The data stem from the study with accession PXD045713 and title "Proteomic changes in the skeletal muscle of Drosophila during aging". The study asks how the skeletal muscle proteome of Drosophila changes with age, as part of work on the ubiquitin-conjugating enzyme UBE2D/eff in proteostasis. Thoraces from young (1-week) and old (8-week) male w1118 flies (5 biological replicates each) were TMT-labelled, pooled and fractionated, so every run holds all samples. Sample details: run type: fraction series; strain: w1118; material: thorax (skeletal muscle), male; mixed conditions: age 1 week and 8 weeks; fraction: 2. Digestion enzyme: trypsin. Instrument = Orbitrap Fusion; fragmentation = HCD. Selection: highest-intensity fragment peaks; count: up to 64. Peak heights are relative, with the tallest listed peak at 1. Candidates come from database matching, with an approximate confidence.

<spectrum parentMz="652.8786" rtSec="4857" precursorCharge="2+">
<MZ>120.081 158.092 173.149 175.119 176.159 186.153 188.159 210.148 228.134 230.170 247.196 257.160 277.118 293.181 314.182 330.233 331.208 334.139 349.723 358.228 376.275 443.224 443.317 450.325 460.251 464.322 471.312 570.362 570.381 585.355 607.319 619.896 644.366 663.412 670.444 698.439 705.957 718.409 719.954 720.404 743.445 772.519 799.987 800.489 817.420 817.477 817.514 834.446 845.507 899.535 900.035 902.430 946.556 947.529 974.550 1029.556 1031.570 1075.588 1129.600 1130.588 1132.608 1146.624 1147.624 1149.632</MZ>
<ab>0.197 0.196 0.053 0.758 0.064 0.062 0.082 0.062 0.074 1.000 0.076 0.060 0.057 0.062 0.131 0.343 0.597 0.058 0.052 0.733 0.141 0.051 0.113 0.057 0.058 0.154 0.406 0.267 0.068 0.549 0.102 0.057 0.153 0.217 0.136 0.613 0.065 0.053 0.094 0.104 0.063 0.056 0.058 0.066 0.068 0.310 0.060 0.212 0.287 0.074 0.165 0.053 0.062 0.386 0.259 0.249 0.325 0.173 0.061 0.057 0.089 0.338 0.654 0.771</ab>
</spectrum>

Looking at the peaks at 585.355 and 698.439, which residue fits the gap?
Between the peaks lies a gap of 113.084, matching leucine or isoleucine (L/I), for which the residue mass is 113.084.

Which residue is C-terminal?
Arginine, written R.

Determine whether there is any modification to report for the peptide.
Yes, modified as follows: a TMT 6/10/11-plex tag on the N-terminus.

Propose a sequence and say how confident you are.
[TMT6plex]-QLNLFEGVR
Probability correct: 99%
Next best: none

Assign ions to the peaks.
230.170 cleaved tag, 175.119 y1, 358.228 b1, 698.439 b4, 331.208 y3, 585.355 b3, 471.312 b2, 947.529 y8, 330.233 a1, 1031.570 b7, 845.507 b5, 974.550 b6, 834.446 y7, 120.081 F immonium, 158.092 y1-NH3, 644.366 p-NH3++, 670.444 a4, 314.182 y3-NH3, 443.317 a2, 720.404 y6, 607.319 y5, 228.134 int LN, 817.420 y7-NH3, 946.556 a6, 257.160 y2-NH3, 817.514 a5, 460.251 y4, 334.139 int FEG, 277.118 int FE, 443.224 y4-NH3

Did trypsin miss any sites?
No missed sites.

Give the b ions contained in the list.
b1, b2, b3, b4, b5, b6 and b7.

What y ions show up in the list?
y1, y3, y4, y5, y6, y7 and y8.

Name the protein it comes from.
Multidrug resistance protein homolog 65 (Mdr65, Q00748), residues 1052 to 1060.